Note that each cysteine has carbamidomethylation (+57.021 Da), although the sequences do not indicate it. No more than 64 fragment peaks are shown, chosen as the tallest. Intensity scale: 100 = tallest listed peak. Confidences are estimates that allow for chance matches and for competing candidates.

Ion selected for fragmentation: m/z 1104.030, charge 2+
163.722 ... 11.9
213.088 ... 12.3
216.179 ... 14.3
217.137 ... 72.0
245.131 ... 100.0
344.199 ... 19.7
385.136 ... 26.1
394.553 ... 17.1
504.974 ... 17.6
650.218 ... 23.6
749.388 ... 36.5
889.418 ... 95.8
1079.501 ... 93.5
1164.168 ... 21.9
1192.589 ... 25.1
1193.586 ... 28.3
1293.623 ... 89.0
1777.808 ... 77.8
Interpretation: MLVSPDGDVTITNDGATIMEK
Probability: 0.90
Could also be: n/a
Modified residues: none | Formula: C92H155N23O35S2 | Calculated monoisotopic mass: 2206.0497 Da | Share of listed intensity explained: 64% | Bonds covered: 6 of 20 | Taxon: Caenorhabditis elegans
Explained peaks: b2 at 245.131 | y10 at 1079.501 | y12 at 1293.623 | a2 at 217.137 | y7 at 749.388 | y11 isotope at 1193.586 | internal PDGD at 385.136 | y11 at 1192.589 | b3 at 344.199 | internal PD at 213.088

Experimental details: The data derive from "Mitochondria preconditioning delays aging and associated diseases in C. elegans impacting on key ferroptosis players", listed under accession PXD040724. Sample from Caenorhabditis elegans. Peptides were generated by digestion with trypsin. Measured on Q Exactive.